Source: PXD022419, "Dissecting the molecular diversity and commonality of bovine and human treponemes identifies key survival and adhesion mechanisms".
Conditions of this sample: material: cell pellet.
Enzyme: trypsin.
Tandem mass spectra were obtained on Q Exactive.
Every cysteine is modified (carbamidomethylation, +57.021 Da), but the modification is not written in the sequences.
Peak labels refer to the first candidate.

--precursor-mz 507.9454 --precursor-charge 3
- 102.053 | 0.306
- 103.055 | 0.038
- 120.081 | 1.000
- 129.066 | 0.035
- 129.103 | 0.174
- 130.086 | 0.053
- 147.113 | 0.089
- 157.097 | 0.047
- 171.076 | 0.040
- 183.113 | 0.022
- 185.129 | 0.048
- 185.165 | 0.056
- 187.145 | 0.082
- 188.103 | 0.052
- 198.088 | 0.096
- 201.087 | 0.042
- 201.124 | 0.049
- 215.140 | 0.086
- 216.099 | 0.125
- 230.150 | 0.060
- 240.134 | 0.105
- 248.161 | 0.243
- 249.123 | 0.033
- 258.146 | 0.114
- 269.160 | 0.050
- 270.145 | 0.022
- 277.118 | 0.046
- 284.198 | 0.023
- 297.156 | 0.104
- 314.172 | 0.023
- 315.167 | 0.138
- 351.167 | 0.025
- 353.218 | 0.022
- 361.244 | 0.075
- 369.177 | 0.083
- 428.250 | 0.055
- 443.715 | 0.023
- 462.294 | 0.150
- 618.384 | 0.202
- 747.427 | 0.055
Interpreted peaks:
- imm(F), 120.081
- y2+, 248.161
- y6+, 618.384
- y1-H2O+, 129.103
- y4+, 462.294
- b3+, 315.167
- b2+, 216.099
- int. GVT, 258.146
- int. GVT-H2O, 240.134
- b3-H2O+, 297.156
- b2-H2O+, 198.088
- y1+, 147.113
- int. TI, 215.140
- int. TI-CO, 187.145
- y3+, 361.244
- y2-H2O+, 230.150
- y7+, 747.427
- b4+, 428.250
- y1-NH3+, 130.086
- a2+, 188.103
- int. TV, 201.124
- int. IA, 185.129
- int. GV, 157.097
- int. EF, 277.118
- int. AE, 201.087
- int. EF-CO, 249.123
- int. IAE, 314.172
- int. VIA, 284.198
- int. TV-H2O, 183.113
Assignment: NTVIAEFEGVTITK, 99%
Monoisotopic mass: 1520.8086 Da | Precursor error: +3.8 ppm | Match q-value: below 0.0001 | Neutral mass: 1520.814 Da | Order not fixed by the main ion series: N1-T2, A5-F7, G9-V10